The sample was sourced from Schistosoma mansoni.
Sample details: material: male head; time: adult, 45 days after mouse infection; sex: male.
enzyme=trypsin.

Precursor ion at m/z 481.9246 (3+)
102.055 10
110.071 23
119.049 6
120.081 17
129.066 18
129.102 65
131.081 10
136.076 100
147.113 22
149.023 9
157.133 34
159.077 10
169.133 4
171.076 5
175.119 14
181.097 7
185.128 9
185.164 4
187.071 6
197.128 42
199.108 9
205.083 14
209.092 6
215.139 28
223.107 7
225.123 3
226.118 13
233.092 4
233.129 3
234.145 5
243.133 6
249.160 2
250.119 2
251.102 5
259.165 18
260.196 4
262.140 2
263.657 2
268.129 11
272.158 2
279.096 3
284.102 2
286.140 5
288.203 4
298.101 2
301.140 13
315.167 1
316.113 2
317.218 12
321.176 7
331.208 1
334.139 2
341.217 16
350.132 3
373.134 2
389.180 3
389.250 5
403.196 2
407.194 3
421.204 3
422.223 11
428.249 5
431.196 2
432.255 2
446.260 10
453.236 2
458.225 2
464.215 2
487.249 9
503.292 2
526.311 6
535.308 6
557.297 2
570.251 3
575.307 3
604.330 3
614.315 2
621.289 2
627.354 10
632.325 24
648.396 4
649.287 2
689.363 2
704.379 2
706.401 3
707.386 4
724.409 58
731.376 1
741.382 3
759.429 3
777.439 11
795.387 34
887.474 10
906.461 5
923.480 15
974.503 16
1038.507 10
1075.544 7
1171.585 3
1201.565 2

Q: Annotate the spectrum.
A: 175.12 y(1), 288.20 y(2), 389.25 y(3), 526.31 y(4), 263.66 y(4) 2+, 627.35 y(5), 724.41 y(6), 887.47 y(7), 974.50 y(8), 1075.54 y(9), 159.08 b(2), 272.16 b(3), 557.30 b(6), 706.40 y(6)-H2O, 707.39 y(6)-NH3, 131.08 a(2), 268.13 internal-PTS-H2O, 286.14 internal-PTS, 110.07 immonium H, 136.08 immonium Y

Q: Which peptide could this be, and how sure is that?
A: SAIPTSYPTHTLR 0.99